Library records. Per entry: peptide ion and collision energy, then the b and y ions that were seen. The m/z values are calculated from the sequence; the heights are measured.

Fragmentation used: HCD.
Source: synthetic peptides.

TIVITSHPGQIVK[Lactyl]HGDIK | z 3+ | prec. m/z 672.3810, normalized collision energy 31
147.113/16 [y1]
215.139/100 [b2]
260.197/18 [y2]
314.207/29 [b3]
385.214/49 [y6^2]
427.292/1 [b4]
432.245/8 [y4]
569.304/14 [y5]
574.327/3 [b11^2]
615.371/2 [b6]
632.356/14 [y11^2]
700.886/5 [y12^2]
744.402/1 [y13^2]
769.420/9 [y6]
792.449/1 [b14^2]
794.926/30 [y14^2]
820.960/2 [b15^2]
849.483/1 [b8]
851.468/25 [y15^2]
868.489/6 [y7]
878.473/1 [b16^2]
901.002/65 [y16^2]
906.504/2 [b9]
1109.631/1 [y9]
1166.653/3 [y10]
1263.706/19 [y11]
1400.765/1 [y12]
1446.832/1 [b13]
1487.797/1 [y13]

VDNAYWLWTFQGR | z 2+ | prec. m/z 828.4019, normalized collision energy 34
175.119/100 [y1]
232.140/14 [y2]
329.146/15 [b3]
400.183/14 [b4]
608.315/25 [y5]
794.394/25 [y6]
907.478/26 [y7]
1093.558/34 [y8]
1256.621/18 [y9]

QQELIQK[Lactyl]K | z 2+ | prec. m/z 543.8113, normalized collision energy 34
147.113/29 [y1]
257.124/11 [b2]
294.689/2 [y4^2]
347.229/100 [y2]
351.231/2 [y5^2]
386.167/4 [b3]
475.287/57 [y3]
479.782/1 [y7^2]
499.251/2 [b4]
588.372/85 [y4]
612.335/2 [b5]
701.456/44 [y5]
740.394/7 [b6]
830.498/53 [y6]
940.510/4 [b7]
958.557/3 [y7]

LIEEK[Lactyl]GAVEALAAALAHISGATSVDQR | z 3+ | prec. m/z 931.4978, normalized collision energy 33
175.119/30 [y1]
227.175/51 [b2]
303.178/100 [y2]
353.180/3 [y6^2]
356.218/19 [b3]
418.204/8 [y3]
485.261/7 [b4]
517.267/4 [y10^2]
517.273/4 [y4]
585.797/10 [y11^2]
604.305/6 [y5]
621.315/5 [y12^2]
648.856/3 [b12^2]
677.857/3 [y13^2]
684.374/4 [b13^2]
685.377/6 [b5]
705.353/8 [y6]
713.376/6 [y14^2]
748.894/11 [y15^2]
776.390/9 [y7]
784.413/16 [y16^2]
813.435/4 [b7]
833.411/17 [y8]
840.955/11 [y17^2]
876.474/18 [y18^2]
920.443/79 [y9]
940.995/28 [y19^2]
990.529/24 [y20^2]
1026.048/13 [y21^2]
1033.527/41 [y10]
1054.558/57 [y22^2]
1154.616/17 [y23^2]
1170.586/67 [y11]
1219.138/4 [y24^2]
1241.623/61 [y12]
1283.659/10 [y25^2]
1354.707/31 [y13]
1425.745/42 [y14]
1496.782/31 [y15]
1567.819/28 [y16]
1680.903/9 [y17]
1751.940/7 [y18]
1880.982/5 [y19]

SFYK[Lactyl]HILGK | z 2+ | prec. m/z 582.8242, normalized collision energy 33
147.113/32 [y1]
204.134/100 [y2]
235.108/51 [b2]
317.218/52 [y3]
384.242/7 [y6^2]
398.171/7 [b3]
430.302/27 [y4]
465.774/51 [y7^2]
539.308/19 [y8^2]
567.361/69 [y5]
598.287/7 [b4]
735.346/46 [b5]
767.477/67 [y6]
848.430/44 [b6]
930.541/95 [y7]
961.514/17 [b7]
1018.536/5 [b8]
1077.609/3 [y8]

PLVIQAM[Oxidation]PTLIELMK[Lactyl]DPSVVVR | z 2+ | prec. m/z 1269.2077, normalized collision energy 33
175.119/6 [y1]
211.144/37 [b2]
310.213/45 [b3]
373.256/5 [y3]
423.297/11 [b4]
551.355/10 [b5]
622.392/16 [b6]
656.409/100 [y6]
769.428/9 [b7]
771.436/6 [y7]
971.552/5 [y8]
1102.593/8 [y9]
1193.696/2 [b11]
1215.677/10 [y10]
1344.719/14 [y11]
1457.803/14 [y12]
1570.887/6 [y13]
1671.935/3 [y14]
1768.988/54 [y15]
1916.023/3 [y16]
1987.060/3 [y17]